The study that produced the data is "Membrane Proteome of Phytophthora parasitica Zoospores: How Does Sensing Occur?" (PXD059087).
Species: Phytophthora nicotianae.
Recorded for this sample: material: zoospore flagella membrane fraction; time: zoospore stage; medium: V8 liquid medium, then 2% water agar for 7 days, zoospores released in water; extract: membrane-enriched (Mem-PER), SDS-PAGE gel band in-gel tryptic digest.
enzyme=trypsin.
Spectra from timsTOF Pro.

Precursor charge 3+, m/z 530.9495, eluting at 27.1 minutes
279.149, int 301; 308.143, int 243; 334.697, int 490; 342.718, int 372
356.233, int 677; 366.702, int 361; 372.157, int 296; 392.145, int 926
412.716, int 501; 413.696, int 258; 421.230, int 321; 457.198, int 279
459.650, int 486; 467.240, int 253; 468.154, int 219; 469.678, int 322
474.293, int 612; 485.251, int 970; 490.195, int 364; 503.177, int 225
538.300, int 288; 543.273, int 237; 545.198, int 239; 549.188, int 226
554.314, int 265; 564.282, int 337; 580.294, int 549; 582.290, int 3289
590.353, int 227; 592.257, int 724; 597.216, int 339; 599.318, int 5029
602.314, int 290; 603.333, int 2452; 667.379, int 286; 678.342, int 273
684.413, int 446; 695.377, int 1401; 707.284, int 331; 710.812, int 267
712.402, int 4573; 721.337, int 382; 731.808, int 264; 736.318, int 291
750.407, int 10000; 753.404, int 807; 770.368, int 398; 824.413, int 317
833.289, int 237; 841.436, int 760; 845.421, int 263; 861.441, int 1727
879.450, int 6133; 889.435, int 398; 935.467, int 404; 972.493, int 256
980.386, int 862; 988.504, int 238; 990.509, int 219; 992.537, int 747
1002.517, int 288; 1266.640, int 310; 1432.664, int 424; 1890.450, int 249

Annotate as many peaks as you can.
y4 (474.29), y5 +E (603.33), y6 +F (750.41), y7 +E (879.45), y8 +I (992.54), b3 +KVQ (356.23), b5 +EN (599.32), b6 +I (712.40), b7 +E (841.44), b7^2+ (421.23), b8 +F (988.50), y6-H2O^2+ (366.70), y7-H2O (861.44), b5-NH3 (582.29), b6-NH3 (695.38), b7-NH3 (824.41), b7-NH3^2+ (412.72), int FED (392.15)

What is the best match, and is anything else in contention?
KVQENIEFEDVLK, probability 0.99

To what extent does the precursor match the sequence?
m/z calculated: 530.9506. Resulting error: -2.1 ppm.

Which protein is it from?
Eukaryotic translation initiation factor 3 subunit K (L916_15317, W2ICX3), residues 210 to 222; the same sequence is also encoded elsewhere (other genes: 1).

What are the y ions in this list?
y4, y5, y6, y7 and y8.

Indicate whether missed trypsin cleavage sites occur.
1 (after K1).